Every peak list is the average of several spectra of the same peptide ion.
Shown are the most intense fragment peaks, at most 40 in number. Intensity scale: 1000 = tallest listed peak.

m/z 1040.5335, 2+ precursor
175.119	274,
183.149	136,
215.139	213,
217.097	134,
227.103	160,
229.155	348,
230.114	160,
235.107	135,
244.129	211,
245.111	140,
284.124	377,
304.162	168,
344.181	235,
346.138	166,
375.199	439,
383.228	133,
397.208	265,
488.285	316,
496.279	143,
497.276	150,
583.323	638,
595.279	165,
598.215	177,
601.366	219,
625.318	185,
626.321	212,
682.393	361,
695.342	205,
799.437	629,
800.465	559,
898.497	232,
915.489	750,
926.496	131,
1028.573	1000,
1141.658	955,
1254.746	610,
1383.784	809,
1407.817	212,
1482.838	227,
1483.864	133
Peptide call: FSEW[Trioxidation]VELLLDQALLAER (0.99)
Modified residues: trioxidation on W4
Formula: C94H146N22O31
Explained intensity: 53%
Bond coverage: 13 of 16
Source protein: Chaperone protein HtpG (htpG, P0A6Z3)
Organism: Escherichia coli
Residues whose order the peaks leave open: F1-S2, E3-W4, Q11-A12
Interpreted peaks: 175.119 = y1, 217.097 = b2-H2O, 235.107 = b2, 304.162 = y2, 346.138 = b3-H2O, 375.199 = y3, 488.285 = y4, 598.215 = b4, 601.366 = y5, 800.465 = y7, 915.489 = y8, 1028.573 = y9, 1141.658 = y10, 1254.746 = y11, 1383.784 = y12

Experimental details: Organism of origin: Escherichia coli. The fragmentation method was HCD.